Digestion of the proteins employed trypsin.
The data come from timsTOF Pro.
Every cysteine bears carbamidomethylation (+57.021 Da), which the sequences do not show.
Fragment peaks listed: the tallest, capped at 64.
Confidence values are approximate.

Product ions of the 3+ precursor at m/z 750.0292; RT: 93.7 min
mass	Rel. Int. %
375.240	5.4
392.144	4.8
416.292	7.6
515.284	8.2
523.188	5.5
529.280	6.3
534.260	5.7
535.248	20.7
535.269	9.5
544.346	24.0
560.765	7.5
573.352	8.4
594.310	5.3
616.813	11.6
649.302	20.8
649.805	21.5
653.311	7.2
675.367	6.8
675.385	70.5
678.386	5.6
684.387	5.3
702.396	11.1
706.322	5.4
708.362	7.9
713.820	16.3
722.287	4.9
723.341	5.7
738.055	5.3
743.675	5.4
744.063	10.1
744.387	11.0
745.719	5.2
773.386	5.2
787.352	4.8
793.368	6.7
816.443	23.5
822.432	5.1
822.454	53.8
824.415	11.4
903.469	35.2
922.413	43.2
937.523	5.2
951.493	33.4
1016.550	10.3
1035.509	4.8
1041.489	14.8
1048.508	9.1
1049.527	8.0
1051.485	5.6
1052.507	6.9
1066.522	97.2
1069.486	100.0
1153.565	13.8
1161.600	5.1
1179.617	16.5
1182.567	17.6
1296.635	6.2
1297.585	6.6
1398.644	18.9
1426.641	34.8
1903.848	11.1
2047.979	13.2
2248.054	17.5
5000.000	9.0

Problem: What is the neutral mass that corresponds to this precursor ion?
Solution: Using (m/z − 1.00728) × 3, the mass is 2247.066 Da.

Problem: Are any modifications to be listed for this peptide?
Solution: Negative.

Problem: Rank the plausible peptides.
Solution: VTGKEYDEFIDEFMQAVVK
Probability correct: 0.99

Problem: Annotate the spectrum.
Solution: 416.292 y4, 544.346 y5, 675.385 y6, 822.454 y7, 951.493 y8, 1066.522 y9, 1179.617 y10, 2047.979 y17, 515.284 b5, 793.368 b7, 922.413 b8, 1069.486 b9, 535.248 b9(2+), 1182.567 b10, 1297.585 b11, 649.302 b11(2+), 1426.641 b12, 713.820 b12(2+), 787.352 b13(2+), 1903.848 b16, 1051.485 b18(2+), 1048.508 y9-18, 1161.600 y10-18, 1041.489 a9, 1398.644 a12, 392.144 int DEF, 523.188 int DEFM, 649.805 b11(2+) iso1

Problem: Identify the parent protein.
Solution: Malic enzyme (IZO911_LOCUS6413, A0A818HFW8, Adineta steineri), residues 263 to 281 (shared; other genes: 2).

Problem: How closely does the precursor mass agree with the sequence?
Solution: Theoretical m/z = 750.0329, thus error = -5.0 ppm.

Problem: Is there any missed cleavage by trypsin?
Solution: Missed after K4; count 1.

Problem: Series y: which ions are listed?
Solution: y4, y5, y6, y7, y8, y9, y10 and y17.